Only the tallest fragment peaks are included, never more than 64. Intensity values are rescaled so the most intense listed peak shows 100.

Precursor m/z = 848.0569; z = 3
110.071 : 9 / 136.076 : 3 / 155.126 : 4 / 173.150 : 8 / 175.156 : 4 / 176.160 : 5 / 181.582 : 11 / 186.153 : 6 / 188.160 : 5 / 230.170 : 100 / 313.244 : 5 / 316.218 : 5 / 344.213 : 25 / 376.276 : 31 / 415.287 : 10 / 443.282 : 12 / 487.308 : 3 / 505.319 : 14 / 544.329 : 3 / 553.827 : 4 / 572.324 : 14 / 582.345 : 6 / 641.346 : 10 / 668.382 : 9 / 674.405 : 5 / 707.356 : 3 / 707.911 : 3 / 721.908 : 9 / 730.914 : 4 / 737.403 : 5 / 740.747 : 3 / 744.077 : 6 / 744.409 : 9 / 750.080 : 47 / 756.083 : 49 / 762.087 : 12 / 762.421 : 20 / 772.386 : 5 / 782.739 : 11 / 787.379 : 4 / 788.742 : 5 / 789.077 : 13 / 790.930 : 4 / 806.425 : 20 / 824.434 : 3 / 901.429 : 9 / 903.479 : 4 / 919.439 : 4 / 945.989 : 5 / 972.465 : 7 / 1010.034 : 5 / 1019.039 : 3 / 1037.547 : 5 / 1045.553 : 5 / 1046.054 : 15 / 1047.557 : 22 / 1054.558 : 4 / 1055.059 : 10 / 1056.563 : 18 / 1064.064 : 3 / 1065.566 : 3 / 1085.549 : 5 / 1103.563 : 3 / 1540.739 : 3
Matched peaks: y1 376.276, y2 505.319, y3 668.382, y8²⁺ 772.386, b1 344.213, b2 443.282, b3 572.324, y2-H2O 487.308, y4-H3PO4 737.403, b4-H3PO4 641.346, b6-H3PO4 901.429, b7-H3PO4 972.465, b8-H3PO4 1085.549, b9-H3PO4²⁺ 721.908, a1 316.218, a2 415.287, a3 544.329, imm(Y) 136.076, intact tag 230.170
Proposed peptide: (tmt)-NVES(ph)MEALK(tmt)S(ph)S(ph)YEK(tmt), near certain, 99%
Elemental formula: C92[13C]12H174N20[15N]3O41P3S | Calculated monoisotopic mass: 2541.1485 Da | Precursor error: +0.2 ppm | Intensity explained: 41% | Bond coverage: 7 of 13 | Species: Plasmodium falciparum

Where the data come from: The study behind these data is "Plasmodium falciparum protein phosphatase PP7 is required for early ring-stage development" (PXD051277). The material is from Plasmodium falciparum 3D7. Sample details: strain: 3D7 DiCre PP7-HA:loxP; material: schizonts (saponin-lysed parasite pellet); medium: RPMI 1640 with Albumax II in human erythrocytes; extract: SMOAC phosphopeptide enrichment, basic reversed-phase fractionation; tmt channels: vehicle (DMSO) vs rapamycin-induced PP7 disruption, 5 each; fraction: fraction 4. The digestion used trypsin. The measurements used Orbitrap Eclipse as the mass spectrometer and HCD for fragmentation.